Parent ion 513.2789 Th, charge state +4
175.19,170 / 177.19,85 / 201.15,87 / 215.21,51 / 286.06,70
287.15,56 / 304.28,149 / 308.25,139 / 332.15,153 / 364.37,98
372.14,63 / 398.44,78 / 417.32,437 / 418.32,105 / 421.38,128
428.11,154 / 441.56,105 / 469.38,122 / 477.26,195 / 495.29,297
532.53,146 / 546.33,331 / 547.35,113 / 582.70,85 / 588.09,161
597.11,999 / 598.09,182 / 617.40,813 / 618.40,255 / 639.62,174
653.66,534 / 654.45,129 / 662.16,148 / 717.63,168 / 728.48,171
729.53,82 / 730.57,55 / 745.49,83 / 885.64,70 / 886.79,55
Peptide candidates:
1. LGHLKK[+57.0215]EEAEIQAELER	30%
2. LGHLK[+57.0215]KEEAEIQAELER	30%
Measured neutral mass: 2049.086 Da
Fragment ions, assuming the first:
| m/z | ion |
|---|---|
| 597.11 | b10^2+ |
| 617.40 | y5 |
| 653.66 | b11^2+ |
| 417.32 | y3 |
| 546.33 | y4 |
| 618.40 | y5 isotope |
| 728.48 | y6-17 |
| 175.19 | y1 |
| 717.63 | b12^2+ |
| 588.09 | b10-18^2+ |
| 304.28 | y2 |
| 532.53 | b9^2+ |
| 308.25 | b3 |
| 421.38 | b4 |
| 547.35 | y4 isotope |
| 418.32 | y3 isotope |
| 745.49 | y6 |
| 729.53 | y6-17 isotope |
| 398.44 | b10^3+ |

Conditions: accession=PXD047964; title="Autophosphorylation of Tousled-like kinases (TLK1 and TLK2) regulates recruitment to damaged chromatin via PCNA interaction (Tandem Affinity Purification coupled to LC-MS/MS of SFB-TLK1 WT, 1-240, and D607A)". Sample organism: Homo sapiens. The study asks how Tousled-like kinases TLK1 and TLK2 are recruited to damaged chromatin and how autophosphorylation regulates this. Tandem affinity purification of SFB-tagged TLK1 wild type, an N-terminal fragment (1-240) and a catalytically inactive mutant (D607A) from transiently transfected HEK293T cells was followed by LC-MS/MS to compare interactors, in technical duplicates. Experimental condition: strain: HEK293T; material: cells; treatment: tandem affinity purification with SFB-TLK1 bait; extract: streptavidin and S-protein affinity purified complexes. The proteins underwent trypsin digestion. The spectra were recorded on Orbitrap Fusion Lumos. MS2 resolution: low (0.5 m/z tolerance).